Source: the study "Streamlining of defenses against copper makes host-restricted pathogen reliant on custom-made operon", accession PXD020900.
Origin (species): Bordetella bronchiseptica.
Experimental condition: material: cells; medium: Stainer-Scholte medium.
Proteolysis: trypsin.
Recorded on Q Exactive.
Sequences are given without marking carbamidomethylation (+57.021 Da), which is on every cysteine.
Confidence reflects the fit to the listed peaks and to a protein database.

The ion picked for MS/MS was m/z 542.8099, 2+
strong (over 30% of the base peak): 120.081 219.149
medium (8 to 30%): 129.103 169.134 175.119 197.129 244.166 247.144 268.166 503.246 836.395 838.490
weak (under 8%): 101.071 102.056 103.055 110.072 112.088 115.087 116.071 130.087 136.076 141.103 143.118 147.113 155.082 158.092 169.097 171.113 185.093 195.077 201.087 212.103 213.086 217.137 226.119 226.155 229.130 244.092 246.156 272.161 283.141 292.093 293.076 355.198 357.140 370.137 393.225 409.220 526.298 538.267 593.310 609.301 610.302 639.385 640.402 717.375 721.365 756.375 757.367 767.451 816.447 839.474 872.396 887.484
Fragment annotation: y1+ (147.113), y2+ (244.166), y5+ (526.298), y6+ (639.385), y8+ (767.451), y9+ (838.490), b2+ (247.144), y1-H2O+ (129.103), y1-NH3+ (130.087), y2-H2O+ (226.155), y3-NH3+ (355.198), b2-H2O+ (229.130), a2+ (219.149), int. VA-CO (143.118), int. GP (155.082), int. VA (171.113), int. PQ (226.119), int. LGP (268.166), int. GPQ (283.141), Imm-Q (101.071), Imm-F (120.081)
Best hit: FVAGALGPQPK 0.99
PTMs: none
Chemical formula: C51H81N13O13
Calculated mass: 1083.6077 Da
Precursor mass error: -2.2 ppm
Organism: Bordetella bronchiseptica
Precursor neutral mass: 1083.605 Da